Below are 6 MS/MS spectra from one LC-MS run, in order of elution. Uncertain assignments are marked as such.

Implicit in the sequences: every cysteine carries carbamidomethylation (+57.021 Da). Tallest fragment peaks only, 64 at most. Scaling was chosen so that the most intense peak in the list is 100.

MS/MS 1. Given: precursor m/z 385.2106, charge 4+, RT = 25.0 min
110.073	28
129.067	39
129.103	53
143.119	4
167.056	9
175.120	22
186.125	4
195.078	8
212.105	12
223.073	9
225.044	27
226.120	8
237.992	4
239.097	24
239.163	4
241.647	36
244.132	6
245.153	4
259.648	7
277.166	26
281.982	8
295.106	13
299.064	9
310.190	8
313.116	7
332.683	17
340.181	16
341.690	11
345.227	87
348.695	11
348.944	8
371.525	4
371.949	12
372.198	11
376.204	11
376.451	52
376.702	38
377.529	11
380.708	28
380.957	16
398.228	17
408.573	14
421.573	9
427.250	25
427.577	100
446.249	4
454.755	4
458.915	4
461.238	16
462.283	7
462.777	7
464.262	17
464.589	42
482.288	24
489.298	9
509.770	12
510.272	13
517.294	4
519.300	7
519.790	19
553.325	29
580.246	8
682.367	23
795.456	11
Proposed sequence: EQGGKDKLQ(deam)AHGIR [0.99]
Neutral mass: 1536.813 Da
Order not shown by the fragments: E1-Q2, G4-K5, G12-I13
Marked peaks: 427.577 y12^3+, 345.227 y3, 241.647 y4^2+, 553.325 y5, 110.073 imm H, 380.708 prec-18^4+, 277.166 y5^2+, 482.288 y4, 682.367 y6, 175.120 y1, 519.790 y9^2+, 398.228 y7^2+, 380.957 prec-17^4+, 408.573 y11^3+, 341.690 y6^2+, 795.456 y7, 462.283 y8^2+, 244.132 internal-KD, 186.125 internal-GK

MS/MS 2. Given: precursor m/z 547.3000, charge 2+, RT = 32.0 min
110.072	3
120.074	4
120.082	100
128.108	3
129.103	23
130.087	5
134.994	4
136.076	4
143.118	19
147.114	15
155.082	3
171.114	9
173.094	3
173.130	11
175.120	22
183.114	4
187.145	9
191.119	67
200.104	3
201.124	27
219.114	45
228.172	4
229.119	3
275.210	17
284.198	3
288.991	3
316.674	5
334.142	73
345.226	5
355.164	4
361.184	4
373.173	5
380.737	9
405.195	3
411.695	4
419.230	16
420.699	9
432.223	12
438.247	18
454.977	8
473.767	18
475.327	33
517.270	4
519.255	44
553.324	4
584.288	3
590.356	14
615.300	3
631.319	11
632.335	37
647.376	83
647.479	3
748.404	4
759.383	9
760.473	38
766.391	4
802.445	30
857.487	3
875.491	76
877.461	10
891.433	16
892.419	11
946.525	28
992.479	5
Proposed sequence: FADIGN(deam)TVKK [0.99]
Neutral mass: 1092.585 Da
Order not shown by the fragments: T7-V8
Marked peaks: 120.082 imm F, 647.376 y6, 875.491 y8, 334.142 b3, 191.119 a2, 219.114 b2, 475.327 y4, 946.525 y9, 201.124 internal-TV, 129.103 y1-18, 143.118 internal-IG-28, 473.767 y9^2+, 438.247 y8^2+, 275.210 y2, 147.114 y1, 590.356 y5, 173.130 internal-TV-28, 171.114 internal-IG, 380.737 y7^2+, 130.087 y1-17, 373.173 internal-GN(deam)TV, 228.172 internal-VK, 183.114 internal-TV-18, 857.487 y8-18, 229.119 internal-DI

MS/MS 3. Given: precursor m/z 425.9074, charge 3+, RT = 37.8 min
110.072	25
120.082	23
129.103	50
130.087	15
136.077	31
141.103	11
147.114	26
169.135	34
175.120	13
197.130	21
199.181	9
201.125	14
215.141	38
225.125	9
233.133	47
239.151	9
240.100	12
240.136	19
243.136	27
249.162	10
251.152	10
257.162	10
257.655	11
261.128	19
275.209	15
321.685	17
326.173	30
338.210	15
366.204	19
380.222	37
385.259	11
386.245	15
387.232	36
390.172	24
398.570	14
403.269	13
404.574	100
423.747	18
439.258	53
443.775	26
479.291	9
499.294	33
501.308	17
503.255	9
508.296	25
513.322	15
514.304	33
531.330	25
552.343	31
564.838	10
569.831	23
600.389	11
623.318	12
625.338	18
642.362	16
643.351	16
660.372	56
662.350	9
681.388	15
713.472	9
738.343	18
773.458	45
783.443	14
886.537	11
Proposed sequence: M(ox)LEILEQQKK [0.99]
Neutral mass: 1274.700 Da
Order not shown by the fragments: none
Marked peaks: 404.574 prec-64^3+, 660.372 y5, 439.258 b4-64, 129.103 y1-18, 233.133 a2, 773.458 y6, 387.232 y6^2+, 499.294 y8-18^2+, 514.304 y4-17, 552.343 b5-64, 326.173 b3-64, 443.775 y7^2+, 147.114 y1, 508.296 y8^2+, 531.330 y4, 390.172 b3, 197.130 b2-64, 261.128 b2, 321.685 y5-18^2+, 643.351 y5-17, 642.362 y5-18, 513.322 y4-18, 130.087 y1-17, 386.245 y3-17, 681.388 b6-64, 275.209 y2, 403.269 y3, 257.655 y4-17^2+, 886.537 y7, 385.259 y3-18, 564.838 y9^2+, 503.255 b4

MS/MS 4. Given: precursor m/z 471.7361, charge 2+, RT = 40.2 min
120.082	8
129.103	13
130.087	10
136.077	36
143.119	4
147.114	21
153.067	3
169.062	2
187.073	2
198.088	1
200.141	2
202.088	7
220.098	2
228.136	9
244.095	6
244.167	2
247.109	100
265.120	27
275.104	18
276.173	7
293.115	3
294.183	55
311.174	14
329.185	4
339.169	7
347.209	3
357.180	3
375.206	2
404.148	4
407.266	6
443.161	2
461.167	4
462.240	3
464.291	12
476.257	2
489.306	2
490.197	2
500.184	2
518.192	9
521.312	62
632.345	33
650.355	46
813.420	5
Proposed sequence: Q(deam)YEGGIFK [0.99]
Neutral mass: 941.458 Da
Order not shown by the fragments: none
Marked peaks: 521.312 y5, 294.183 y2, 650.355 y6, 136.077 imm Y, 632.345 y6-18, 265.120 a2, 147.114 y1, 275.104 b2-18, 129.103 y1-18, 464.291 y4, 130.087 y1-17, 228.136 internal-GGI, 518.192 b5-18, 120.082 imm F, 276.173 y2-18, 244.095 internal-EGG, 407.266 y3, 813.420 y7, 461.167 b4-18, 404.148 b3-18, 293.115 b2, 357.180 internal-EGGI, 187.073 internal-EG, 169.062 internal-EG-18, 375.206 internal-GGIF

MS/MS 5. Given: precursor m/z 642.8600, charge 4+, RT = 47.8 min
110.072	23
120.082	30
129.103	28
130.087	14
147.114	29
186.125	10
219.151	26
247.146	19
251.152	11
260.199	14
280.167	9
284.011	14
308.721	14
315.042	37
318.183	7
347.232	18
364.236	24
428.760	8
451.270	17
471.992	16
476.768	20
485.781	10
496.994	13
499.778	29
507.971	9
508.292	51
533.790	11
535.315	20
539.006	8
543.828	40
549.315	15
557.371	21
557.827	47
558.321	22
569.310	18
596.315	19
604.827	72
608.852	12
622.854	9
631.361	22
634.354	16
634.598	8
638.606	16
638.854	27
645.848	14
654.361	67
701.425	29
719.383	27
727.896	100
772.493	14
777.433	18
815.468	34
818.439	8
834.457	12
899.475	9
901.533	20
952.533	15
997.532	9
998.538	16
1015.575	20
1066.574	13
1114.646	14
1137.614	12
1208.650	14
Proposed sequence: VKRFIQENVFVAANHNGSPLSIK [0.99]
Neutral mass: 2567.411 Da
Order not shown by the fragments: V1-Q6, G17-S18, P19-L20
Marked peaks: 727.896 y14^2+, 604.827 y12^2+, 654.361 y13^2+, 508.292 b8^2+, 557.827 b9^2+, 815.468 y8, 120.082 imm F, 147.114 y1, 701.425 y7, 499.778 b8-17^2+, 129.103 y1-18, 638.854 prec-17^4+ iso1, 719.383 y14-17^2+, 219.151 internal-VF-28, 110.072 imm H, 631.361 b10^2+, 557.371 y5, 901.533 b7, 1015.575 b8, 476.768 y9^2+, 596.315 y12-17^2+, 247.146 internal-VF, 569.310 y11^2+, 347.232 y3, 777.433 y15^2+, 451.270 b7^2+, 638.606 prec-17^4+, 549.315 b9-17^2+, 952.533 y9, 260.199 y2, 130.087 y1-17, 645.848 y13-17^2+, 1208.650 y12, 772.493 b6, 1114.646 b9, 1066.574 y10, 834.457 y16^2+, 1137.614 y11, 533.790 y10^2+, 622.854 b10-17^2+, 997.532 b18-18^2+, 318.183 y9^3+

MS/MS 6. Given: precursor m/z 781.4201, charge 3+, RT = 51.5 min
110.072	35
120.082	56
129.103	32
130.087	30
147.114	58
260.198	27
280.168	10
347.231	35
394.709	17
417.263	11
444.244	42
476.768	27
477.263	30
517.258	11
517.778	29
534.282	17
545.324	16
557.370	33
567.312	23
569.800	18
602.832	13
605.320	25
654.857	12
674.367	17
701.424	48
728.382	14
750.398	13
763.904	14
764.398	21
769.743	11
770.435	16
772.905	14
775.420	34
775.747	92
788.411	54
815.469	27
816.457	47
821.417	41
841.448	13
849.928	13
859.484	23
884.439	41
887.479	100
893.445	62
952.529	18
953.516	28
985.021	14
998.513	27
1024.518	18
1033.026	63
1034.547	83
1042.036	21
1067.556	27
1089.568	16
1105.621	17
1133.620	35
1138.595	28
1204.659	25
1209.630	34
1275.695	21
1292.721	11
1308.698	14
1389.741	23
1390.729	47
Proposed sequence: RFIQENVFVAANHN(deam)GSPLSIK [0.75]; or RFIQENVFVAAN(deam)HNGSPLSIK [0.20]
Neutral mass: 2341.238 Da
Marked peaks for the leading candidate: 887.479 b7, 775.747 prec-17^3+, 1034.547 b8, 1033.026 b19-18^2+, 893.445 b16^2+, 147.114 y1, 120.082 imm F, 788.411 b6, 701.424 y7, 816.457 y8, 444.244 b7^2+, 821.417 b14^2+, 884.439 b16-18^2+, 1133.620 b9, 110.072 imm H, 347.231 y3, 775.420 prec-18^3+, 1209.630 y12, 557.370 y5, 129.103 y1-18, 477.263 y9^2+, 130.087 y1-17, 517.778 b8^2+, 953.516 y9, 1138.595 y11, 260.198 y2, 998.513 b18^2+, 1067.556 y10, 605.320 y12^2+, 1204.659 b10, 1389.741 b12, 567.312 b9^2+, 859.484 a7, 1042.036 b19^2+, 1275.695 b11, 569.800 y11^2+, 674.367 b5, 394.709 b6^2+, 534.282 y10^2+, 1105.621 a9, 545.324 b4, 1089.568 b20-18^2+, 763.904 b13^2+, 728.382 y14^2+, 1308.698 y13, 849.928 b15^2+, 602.832 b10^2+, 654.857 y13^2+, 417.263 b3

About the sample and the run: The biological source of the sample is Homo sapiens. The digest was prepared with trypsin. Note that fragmentation was by HCD.